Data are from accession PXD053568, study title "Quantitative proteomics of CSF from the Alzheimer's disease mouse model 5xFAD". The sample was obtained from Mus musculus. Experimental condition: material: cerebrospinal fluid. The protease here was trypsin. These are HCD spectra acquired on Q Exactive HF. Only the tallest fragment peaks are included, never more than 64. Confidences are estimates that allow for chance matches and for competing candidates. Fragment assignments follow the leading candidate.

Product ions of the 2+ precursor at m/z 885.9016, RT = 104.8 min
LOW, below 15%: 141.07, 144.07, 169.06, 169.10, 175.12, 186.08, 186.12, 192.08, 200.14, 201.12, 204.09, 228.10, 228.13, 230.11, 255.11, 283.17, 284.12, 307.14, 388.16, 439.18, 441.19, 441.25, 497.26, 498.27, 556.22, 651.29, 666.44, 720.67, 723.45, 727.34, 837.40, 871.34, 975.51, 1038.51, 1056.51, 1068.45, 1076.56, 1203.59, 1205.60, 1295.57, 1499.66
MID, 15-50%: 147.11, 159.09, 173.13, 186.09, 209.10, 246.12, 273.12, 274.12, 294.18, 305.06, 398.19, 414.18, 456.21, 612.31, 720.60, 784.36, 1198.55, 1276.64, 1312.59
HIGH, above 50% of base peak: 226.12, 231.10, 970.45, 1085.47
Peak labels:
- y1 +K, 147.11
- y2 +F, 294.18
- y3 +F, 441.25
- y4 +G, 498.27
- y5 +N, 612.31
- y6 +D, 727.34
- y7 +G, 784.36
- y8 +W, 970.45
- y9 +D, 1085.47
- y10 +L, 1198.55
- y11 +N, 1312.59
- b2 +AN, 186.09
- b3 +S, 273.12
- y9-17, 1068.45
- y11-17, 1295.57
- b2-17, 169.06
- b3-18, 255.11
- b4-18, 441.19
- b5-17, 556.22
- int. NL-28, 200.14
- int. NL, 228.13
- int. SW-28, 246.12
- int. SW, 274.12
- int. NSW, 388.16
- immonium W, 159.09
Rank 1: ANSWNLDWGDNGFFK - 0.99
Molecular formula: C82H107N21O24 | Calculated monoisotopic mass: 1769.7798 Da | Precursor error: +5.0 ppm | Backbone bonds with an ion: 13 of 14 | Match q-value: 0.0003 | Protein: Cathepsin B (Ctsb, P10605) | Position in protein: 297-311 | Organism: Mus musculus